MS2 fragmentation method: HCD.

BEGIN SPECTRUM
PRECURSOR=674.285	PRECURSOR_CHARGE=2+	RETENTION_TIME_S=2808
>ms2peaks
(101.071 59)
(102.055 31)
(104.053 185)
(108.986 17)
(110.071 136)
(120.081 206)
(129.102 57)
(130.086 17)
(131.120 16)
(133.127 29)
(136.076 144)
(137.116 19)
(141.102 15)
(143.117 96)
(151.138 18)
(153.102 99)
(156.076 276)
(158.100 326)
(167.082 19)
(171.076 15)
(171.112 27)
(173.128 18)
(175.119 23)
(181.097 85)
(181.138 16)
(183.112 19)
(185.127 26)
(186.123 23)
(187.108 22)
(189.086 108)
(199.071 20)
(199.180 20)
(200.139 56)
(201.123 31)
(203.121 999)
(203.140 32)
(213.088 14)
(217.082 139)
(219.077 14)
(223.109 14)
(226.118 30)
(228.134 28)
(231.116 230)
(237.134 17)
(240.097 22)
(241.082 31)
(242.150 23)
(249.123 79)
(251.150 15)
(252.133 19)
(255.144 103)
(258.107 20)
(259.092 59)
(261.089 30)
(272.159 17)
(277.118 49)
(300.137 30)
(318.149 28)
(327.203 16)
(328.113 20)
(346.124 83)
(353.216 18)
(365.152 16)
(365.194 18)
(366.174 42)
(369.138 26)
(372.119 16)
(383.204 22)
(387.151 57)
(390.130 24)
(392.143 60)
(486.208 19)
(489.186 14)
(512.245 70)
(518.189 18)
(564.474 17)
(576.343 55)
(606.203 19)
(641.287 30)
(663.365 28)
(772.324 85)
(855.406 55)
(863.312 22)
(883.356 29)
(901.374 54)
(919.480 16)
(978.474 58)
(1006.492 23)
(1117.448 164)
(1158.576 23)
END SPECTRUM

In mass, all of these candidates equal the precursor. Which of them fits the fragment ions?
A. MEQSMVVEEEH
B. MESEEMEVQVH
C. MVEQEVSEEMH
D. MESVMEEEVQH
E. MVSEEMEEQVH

E

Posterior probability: 99%
Explained peaks:
* 101.071 = immonium Q
* 102.055 = immonium E
* 104.053 = immonium M
* 110.071 = immonium H
* 156.076 = y1
* 187.108 = internal-VS
* 189.086 = internal-SE-CO
* 199.071 = internal-SE-H2O
* 200.139 = internal-QV-CO
* 203.121 = a2
* 217.082 = internal-SE
* 228.134 = internal-QV
* 231.116 = b2
* 237.134 = y2-H2O
* 240.097 = internal-EQ-H2O
* 241.082 = internal-EE-H2O
* 255.144 = y2
* 258.107 = internal-EQ
* 259.092 = internal-EE
* 261.089 = internal-EM
* 300.137 = b3-H2O
* 318.149 = b3
* 328.113 = internal-SEE-H2O
* 346.124 = internal-SEE
* 365.194 = y3-H2O
* 366.174 = y3-NH3
* 369.138 = internal-EEQ-H2O
* 372.119 = internal-EEM-H2O
* 383.204 = y3
* 387.151 = internal-EEQ
* 390.130 = internal-EEM
* 512.245 = y4
* 518.189 = internal-MEEQ
* 641.287 = y5
* 772.324 = y6
* 883.356 = y7-H2O
* 901.374 = y7
* 1117.448 = y9